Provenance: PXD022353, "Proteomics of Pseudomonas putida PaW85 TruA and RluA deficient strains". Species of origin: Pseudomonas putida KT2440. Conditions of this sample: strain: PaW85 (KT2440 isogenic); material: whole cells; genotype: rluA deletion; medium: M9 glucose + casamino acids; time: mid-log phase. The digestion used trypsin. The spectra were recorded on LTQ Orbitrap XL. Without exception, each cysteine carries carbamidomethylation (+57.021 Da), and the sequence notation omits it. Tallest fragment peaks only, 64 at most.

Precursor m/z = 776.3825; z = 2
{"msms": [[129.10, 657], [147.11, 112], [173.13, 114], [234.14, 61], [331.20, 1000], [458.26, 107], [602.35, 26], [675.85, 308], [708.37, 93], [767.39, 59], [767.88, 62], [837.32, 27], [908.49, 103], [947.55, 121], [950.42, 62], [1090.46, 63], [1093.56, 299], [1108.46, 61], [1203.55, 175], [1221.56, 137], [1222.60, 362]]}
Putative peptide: [Gln->pyro-Glu]-QVGGNCTHLGTIPSK - 90%
Elemental formula: C65H106N20O22S
Mass error: -0.4 ppm
Share of listed intensity explained: 58%
Cleavages seen: 5 of 14
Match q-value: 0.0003
Protein match: Soluble pyridine nucleotide transhydrogenase (sthA, Q88KY8)
Position in protein: 39-53
Species: Pseudomonas putida
Neutral mass: 1550.750 Da
Order not fixed by the main ion series: Q1-H8, G10-I12
Fragment matches: 331.20: y3, 129.10: y1-H2O, 1203.55: b12-H2O, 1221.56: b12, 147.11: y1, 1090.46: b11-H2O, 950.42: b9, 234.14: y2, 837.32: b8, 602.35: y6